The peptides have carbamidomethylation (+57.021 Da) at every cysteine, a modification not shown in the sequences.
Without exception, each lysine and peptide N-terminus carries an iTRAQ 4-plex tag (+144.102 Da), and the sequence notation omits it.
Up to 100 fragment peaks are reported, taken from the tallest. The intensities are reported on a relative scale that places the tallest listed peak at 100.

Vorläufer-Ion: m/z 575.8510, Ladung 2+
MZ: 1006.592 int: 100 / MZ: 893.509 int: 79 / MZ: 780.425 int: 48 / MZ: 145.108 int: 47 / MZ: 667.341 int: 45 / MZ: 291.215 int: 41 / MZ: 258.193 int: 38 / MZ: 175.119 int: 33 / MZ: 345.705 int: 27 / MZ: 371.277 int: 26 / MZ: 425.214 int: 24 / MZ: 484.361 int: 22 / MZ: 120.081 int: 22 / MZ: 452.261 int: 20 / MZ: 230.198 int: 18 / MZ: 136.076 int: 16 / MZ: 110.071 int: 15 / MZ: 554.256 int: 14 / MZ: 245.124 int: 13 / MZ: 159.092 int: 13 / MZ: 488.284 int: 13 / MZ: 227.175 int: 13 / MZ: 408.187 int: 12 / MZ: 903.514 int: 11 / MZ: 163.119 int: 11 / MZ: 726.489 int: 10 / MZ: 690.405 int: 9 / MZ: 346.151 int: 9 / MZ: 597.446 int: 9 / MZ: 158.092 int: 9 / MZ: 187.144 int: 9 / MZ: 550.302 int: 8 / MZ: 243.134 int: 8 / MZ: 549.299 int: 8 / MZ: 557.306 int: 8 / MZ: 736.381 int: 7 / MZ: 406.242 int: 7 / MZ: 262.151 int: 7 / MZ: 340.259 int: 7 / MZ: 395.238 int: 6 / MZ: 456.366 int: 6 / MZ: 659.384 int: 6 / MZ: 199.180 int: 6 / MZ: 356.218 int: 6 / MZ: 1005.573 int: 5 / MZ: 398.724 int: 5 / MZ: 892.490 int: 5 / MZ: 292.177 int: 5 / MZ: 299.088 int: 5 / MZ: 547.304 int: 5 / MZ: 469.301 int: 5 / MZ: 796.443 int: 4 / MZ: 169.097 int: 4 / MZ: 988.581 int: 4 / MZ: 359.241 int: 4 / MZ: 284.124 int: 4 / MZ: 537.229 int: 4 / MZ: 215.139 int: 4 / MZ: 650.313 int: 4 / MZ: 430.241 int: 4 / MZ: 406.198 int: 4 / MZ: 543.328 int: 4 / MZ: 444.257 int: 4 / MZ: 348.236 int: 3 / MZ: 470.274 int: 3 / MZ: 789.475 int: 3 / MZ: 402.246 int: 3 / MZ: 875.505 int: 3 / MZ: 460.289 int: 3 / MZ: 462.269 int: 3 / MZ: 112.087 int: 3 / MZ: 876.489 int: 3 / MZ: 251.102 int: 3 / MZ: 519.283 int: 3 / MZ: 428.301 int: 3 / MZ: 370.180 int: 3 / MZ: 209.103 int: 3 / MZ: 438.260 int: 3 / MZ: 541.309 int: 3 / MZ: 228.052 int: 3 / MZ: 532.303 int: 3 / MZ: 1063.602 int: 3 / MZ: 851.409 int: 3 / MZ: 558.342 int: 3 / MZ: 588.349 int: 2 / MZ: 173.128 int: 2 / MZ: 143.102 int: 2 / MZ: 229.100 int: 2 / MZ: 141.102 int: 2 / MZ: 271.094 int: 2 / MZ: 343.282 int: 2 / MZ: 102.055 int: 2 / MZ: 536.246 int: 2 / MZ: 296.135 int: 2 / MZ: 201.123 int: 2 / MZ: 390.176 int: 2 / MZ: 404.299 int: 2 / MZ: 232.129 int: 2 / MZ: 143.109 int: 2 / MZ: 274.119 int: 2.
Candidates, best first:
- LLILEYSR [0.99]
Modified residues: only the fixed ones
Error: -0.4 ppm
Share of listed intensity explained: 53%
Backbone bonds with an ion: 7 of 7
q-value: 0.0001
Source protein: Nardilysin (Nrdc, Q8BHG1)
Protein's organism: Mus musculus
Observed mass: 1149.687 Da
Order taken from the database: none
What each peak is: 102.06 -> imm. E, 112.09 -> imm. R-NH3, 136.08 -> imm. Y, 145.11 -> tag ion, 158.09 -> y1-NH3, 175.12 -> y1, 199.18 -> int(LI-CO), 215.14 -> int(LE-CO), 227.18 -> int(LI), 230.20 -> a1, 243.13 -> int(LE), 245.12 -> y2-NH3, 251.10 -> int(YS), 258.19 -> b1, 262.15 -> y2, 340.26 -> int(LIL), 343.28 -> a2, 356.22 -> int(ILE), 371.28 -> b2, 406.20 -> int(LEY), 408.19 -> y3-NH3, 425.21 -> y3, 456.37 -> a3, 469.30 -> int(LILE), 484.36 -> b3, 519.28 -> int(ILEY), 536.25 -> y4-H2O, 537.23 -> y4-NH3, 554.26 -> y4, 597.45 -> b4, 650.31 -> y5-NH3, 667.34 -> y5, 726.49 -> b5, 780.43 -> y6, 875.51 -> y7-H2O, 876.49 -> y7-NH3, 893.51 -> y7

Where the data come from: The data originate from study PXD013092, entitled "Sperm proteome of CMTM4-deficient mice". Material from Mus musculus was analysed. Sample details: material: sperm; itraq mix: Cmtm4 knockout and wild type. Enzyme: trypsin. The data come from Q Exactive.